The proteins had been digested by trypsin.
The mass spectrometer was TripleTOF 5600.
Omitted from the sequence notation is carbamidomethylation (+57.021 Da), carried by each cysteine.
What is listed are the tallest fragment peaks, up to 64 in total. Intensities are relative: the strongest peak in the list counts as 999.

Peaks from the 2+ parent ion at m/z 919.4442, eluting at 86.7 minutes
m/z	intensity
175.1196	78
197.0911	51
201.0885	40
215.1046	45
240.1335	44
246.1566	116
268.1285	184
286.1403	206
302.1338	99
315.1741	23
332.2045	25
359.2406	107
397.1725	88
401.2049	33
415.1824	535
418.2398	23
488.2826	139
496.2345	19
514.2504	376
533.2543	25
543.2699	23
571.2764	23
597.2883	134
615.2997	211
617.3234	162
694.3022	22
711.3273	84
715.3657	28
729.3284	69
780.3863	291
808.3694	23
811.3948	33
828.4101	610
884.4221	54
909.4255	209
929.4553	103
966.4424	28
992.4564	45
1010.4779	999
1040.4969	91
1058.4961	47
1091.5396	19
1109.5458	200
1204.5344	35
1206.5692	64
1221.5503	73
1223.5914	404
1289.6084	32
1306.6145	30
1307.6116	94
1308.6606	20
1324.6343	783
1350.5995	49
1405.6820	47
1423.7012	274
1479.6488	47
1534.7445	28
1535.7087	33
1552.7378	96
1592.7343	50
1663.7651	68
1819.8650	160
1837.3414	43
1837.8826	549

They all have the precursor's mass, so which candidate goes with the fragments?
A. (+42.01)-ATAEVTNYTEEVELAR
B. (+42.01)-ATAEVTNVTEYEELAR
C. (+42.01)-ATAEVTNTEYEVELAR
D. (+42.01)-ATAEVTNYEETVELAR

(B)
b and y ions that find a matching peak: 19 for A, 26 for B, 19 for C and 19 for D.

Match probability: 99%
Ion assignments: 175.1196 (y1) | 197.0911 (b2-H2O) | 201.0885 (int AE) | 215.1046 (b2) | 246.1566 (y2) | 268.1285 (b3-H2O) | 286.1403 (b3) | 302.1338 (int TAE) | 359.2406 (y3) | 397.1725 (b4-H2O) | 401.2049 (int TAEV) | 415.1824 (b4) | 488.2826 (y4) | 496.2345 (b5-H2O) | 514.2504 (b5) | 597.2883 (b6-H2O) | 615.2997 (b6) | 617.3234 (y5) | 711.3273 (b7-H2O) | 780.3863 (y6) | 828.4101 (b8) | 909.4255 (y7) | 929.4553 (b9) | 992.4564 (y8-H2O) | 1010.4779 (y8) | 1040.4969 (b10-H2O) | 1058.4961 (b10) | 1091.5396 (y9-H2O) | 1109.5458 (y9) | 1204.5344 (b11-NH3) | 1206.5692 (y10-NH3) | 1221.5503 (b11) | 1223.5914 (y10) | 1306.6145 (y11-H2O) | 1307.6116 (y11-NH3) | 1324.6343 (y11) | 1350.5995 (b12) | 1405.6820 (y12-H2O) | 1423.7012 (y12) | 1479.6488 (b13) | 1534.7445 (y13-H2O) | 1535.7087 (y13-NH3) | 1552.7378 (y13) | 1592.7343 (b14) | 1663.7651 (b15) | 1837.8826 (p)